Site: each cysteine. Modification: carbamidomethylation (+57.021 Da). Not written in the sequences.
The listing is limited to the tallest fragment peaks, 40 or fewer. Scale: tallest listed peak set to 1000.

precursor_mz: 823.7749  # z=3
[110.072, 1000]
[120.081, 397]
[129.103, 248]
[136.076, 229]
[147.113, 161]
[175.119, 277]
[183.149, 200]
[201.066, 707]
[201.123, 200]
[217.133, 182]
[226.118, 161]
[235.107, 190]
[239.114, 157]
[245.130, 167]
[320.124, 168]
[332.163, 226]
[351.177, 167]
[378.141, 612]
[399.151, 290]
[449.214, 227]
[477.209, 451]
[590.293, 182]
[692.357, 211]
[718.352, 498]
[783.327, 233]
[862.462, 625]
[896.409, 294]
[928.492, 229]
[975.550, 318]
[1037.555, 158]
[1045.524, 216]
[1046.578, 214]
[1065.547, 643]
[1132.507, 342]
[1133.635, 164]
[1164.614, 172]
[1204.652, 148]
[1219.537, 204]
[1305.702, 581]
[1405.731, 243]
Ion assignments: 175.119 (y1) | 692.357 (y6) | 862.462 (y8) | 975.550 (y9) | 1046.578 (y10) | 1204.652 (y12) | 1305.702 (y13) | 378.141 (b3) | 477.209 (b4) | 590.293 (b5) | 718.352 (b6) | 928.492 (b8) | 1065.547 (b9) | 1164.614 (b10) | 1405.731 (b13-H2O) | 449.214 (a4) | 1037.555 (a9) | 201.123 (int. VT) | 226.118 (int. QP) | 110.072 (H immonium)
Call: [Gln->pyro-Glu]-QEHVLQPLHVTASALGLSTETVR (0.99)
Modifications: cyclisation to pyroglutamate on the N-terminus | Calculated mass: 2468.3023 Da | Matched intensity: 59% | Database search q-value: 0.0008 | Protein match: T-complex protein 1 subunit delta (LOC118281587, A0A2H1V5C0) | Location: 506-528 | Organism: Spodoptera frugiperda | Observed mass: 2468.303 Da | Order taken from the database: Q1-H3, P7-L8, A12-S13, G16-L17, S18-V22

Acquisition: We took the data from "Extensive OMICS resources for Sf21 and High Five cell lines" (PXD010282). Species listed for the study: Spodoptera frugiperda and Trichoplusia ni. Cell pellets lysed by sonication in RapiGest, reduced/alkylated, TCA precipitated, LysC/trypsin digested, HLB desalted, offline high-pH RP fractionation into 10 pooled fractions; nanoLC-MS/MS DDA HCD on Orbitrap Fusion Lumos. Conditions of this sample: strain: Sf21; material: cells; extract: tryptic peptides, high pH reversed-phase prefractionated; method: MaxQuant Andromeda peak list, HCD FTMS. Cleavage enzyme: trypsin. Note that fragments of known charge are reported as if singly charged.